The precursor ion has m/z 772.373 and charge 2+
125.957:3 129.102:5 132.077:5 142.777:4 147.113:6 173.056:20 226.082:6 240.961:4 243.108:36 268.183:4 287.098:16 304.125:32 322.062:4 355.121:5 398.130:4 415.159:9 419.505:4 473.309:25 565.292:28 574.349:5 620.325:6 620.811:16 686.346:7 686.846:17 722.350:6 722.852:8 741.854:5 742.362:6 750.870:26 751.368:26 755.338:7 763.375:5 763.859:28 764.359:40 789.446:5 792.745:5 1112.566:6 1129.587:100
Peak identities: y1-H2O = 129.10; y1 = 147.11; b1 = 173.06; int NQ = 243.11; b2 = 287.10; b3-NH3 = 398.13; b3 = 415.16; y4 = 473.31; y10^2+ = 565.29; y5 = 574.35; y11-H2O^2+ = 620.33; y11-NH3^2+ = 620.81; y12^2+ = 686.35; precursor-H2O^2+ = 763.38; precursor-NH3^2+ = 763.86; precursor-NH3^2+ iso1 = 764.36; y7 = 789.45; y10-NH3 = 1112.57; y10 = 1129.59
Candidates, best first:
1. (carb)-ENQPENSQTPTKK [99%]
PTMs: carbamylation on the N-terminus
Explained intensity: 68%
Bonds covered: 7 of 12
Observed mass: 1542.731 Da
Residues whose order the peaks leave open: P4-N6, S7-Q8, P10-K12

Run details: Source organism: Homo sapiens. Sample details: strain: U2OS; treatment: hydroxyurea; time: 2 h; extract: His10-SUMO-2 conjugate purification (denaturing). Enzymatic digestion was performed using trypsin. Fragmentation by HCD.